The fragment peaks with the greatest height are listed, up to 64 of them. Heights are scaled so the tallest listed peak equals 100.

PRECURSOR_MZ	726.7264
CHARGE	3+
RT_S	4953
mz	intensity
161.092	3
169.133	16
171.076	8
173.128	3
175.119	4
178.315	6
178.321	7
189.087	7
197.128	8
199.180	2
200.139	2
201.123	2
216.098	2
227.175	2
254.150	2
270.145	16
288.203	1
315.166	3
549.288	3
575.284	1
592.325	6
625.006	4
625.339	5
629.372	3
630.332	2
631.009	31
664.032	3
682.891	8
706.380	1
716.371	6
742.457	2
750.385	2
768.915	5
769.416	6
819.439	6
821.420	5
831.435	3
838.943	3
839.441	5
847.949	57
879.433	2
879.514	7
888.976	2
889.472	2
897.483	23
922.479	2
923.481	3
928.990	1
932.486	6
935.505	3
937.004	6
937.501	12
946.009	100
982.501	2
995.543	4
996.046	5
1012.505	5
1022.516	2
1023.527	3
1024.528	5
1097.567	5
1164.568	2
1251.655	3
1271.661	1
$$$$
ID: STVPVGTGDTLRDHILNNLR, probability 0.99
Mods: none
Calculated monoisotopic mass: 2177.1553 Da
Precursor error: +1.0 ppm
Bond coverage: 12 of 19
Neutral mass: 2177.157 Da
Residues the ladder does not order: S1-T2, G8-D9, T10-D13, L16-N18
Assignments:
| m/z | ion |
|---|---|
| 161.092 | a2 |
| 169.133 | int VP-CO |
| 171.076 | b2-H2O |
| 173.128 | int TV-CO |
| 175.119 | y1 |
| 189.087 | b2 |
| 197.128 | int VP |
| 199.180 | int IL-CO |
| 201.123 | int TV |
| 216.098 | int GTG |
| 227.175 | int IL |
| 254.150 | int PVG |
| 270.145 | b3-H2O |
| 288.203 | y2 |
| 315.166 | int VGTG |
| 629.372 | y5 |
| 631.009 | y17(3+) |
| 664.032 | y18(3+) |
| 682.891 | y11(2+) |
| 742.457 | y6 |
| 768.915 | y13(2+) |
| 769.416 | y13(2+) isotope |
| 819.439 | y14(2+) |
| 838.943 | y15-H2O(2+) |
| 839.441 | y15-NH3(2+) |
| 847.949 | y15(2+) |
| 879.514 | y7 |
| 897.483 | y16(2+) |
| 937.004 | y17-H2O(2+) |
| 937.501 | y17-NH3(2+) |
| 946.009 | y17(2+) |
| 995.543 | y18(2+) |
| 996.046 | y18(2+) isotope |

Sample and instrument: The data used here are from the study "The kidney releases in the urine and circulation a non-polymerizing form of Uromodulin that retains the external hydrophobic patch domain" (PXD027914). Sample details: organism: Homo sapiens; method: Orbitrap Fusion Lumos, trypsin digest, EThcD. Enzymatic digestion was performed using trypsin. Fragmentation = HCD.